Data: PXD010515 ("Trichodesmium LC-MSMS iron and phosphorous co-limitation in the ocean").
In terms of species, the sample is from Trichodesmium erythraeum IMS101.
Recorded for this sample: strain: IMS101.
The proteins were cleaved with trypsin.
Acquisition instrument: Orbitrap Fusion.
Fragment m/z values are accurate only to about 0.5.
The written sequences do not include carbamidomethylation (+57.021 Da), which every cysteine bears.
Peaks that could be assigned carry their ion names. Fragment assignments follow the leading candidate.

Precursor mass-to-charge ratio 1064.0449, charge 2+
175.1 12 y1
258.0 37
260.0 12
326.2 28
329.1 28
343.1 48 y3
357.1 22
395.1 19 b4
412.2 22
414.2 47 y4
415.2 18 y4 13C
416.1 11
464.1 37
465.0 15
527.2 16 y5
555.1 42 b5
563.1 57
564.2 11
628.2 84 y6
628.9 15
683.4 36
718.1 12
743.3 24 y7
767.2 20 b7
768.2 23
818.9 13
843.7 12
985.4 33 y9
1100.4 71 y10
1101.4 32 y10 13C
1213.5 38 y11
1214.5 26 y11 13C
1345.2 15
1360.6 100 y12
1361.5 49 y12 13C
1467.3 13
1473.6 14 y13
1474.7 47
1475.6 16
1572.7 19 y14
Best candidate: (pyro)-QVSPCVIFIDEIDTLAPAR
Certainty: almost certain, 99%
Next best: none close
Formula: C95H151N23O30S
Theoretical neutral mass: 2126.0718 Da
Precursor error: +1.6 ppm
Share of listed intensity explained: 60%
Cleavages seen: 13 of 18
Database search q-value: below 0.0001
Organism: Trichodesmium erythraeum